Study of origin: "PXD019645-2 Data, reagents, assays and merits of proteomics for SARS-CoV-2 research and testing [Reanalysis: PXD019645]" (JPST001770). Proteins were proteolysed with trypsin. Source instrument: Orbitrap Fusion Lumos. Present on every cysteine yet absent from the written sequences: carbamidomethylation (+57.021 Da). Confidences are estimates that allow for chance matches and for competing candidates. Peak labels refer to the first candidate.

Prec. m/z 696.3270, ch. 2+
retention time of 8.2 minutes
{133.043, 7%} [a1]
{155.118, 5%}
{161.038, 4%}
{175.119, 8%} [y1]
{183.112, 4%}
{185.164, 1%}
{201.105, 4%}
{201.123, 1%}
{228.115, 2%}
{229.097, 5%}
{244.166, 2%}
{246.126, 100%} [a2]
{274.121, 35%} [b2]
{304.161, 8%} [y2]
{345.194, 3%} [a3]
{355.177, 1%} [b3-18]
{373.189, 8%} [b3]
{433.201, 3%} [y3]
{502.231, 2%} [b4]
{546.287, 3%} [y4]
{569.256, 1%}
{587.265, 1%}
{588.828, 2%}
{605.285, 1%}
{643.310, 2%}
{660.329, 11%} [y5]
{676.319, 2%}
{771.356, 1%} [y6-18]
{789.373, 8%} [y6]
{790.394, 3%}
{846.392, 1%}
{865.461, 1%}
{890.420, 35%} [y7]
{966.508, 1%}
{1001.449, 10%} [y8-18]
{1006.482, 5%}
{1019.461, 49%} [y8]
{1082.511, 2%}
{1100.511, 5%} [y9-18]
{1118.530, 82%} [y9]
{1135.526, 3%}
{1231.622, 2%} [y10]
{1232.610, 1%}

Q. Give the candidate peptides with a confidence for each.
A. CIVETENLEER
Conf.: very strong